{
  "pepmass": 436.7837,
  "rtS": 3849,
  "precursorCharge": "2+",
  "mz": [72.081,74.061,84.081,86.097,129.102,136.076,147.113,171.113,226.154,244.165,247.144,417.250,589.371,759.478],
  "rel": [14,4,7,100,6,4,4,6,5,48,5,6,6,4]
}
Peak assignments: 147.113: y1 | 244.165: y2 | 589.371: y5 | 759.478: y7 | 171.113: b2 | 129.102: y1-H2O | 226.154: y2-H2O | 247.144: int VF | 417.250: int GIVF | 72.081: imm(V) | 84.081: imm(K-NH3) | 86.097: imm(L/I)
Top candidate: LGIVFVPK
Conf.: almost certain, 99%
Share of listed intensity explained: 97%
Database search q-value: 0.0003
Protein match: DEAD-box ATP-dependent RNA helicase CshB (cshB, A0AAX1JZX5)
Order not fixed by the main ion series: V4-V6

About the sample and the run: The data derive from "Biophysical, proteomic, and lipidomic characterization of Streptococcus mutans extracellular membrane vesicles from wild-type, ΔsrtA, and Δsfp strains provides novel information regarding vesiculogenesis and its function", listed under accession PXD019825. The origin of the sample is Streptococcus mutans serotype C. Experimental condition: material: cytoplasmic membrane; medium: Terleckyj defined medium; genotype: sfp deletion. Enzyme used for proteolysis: trypsin. Instrument for these spectra: Q Exactive HF.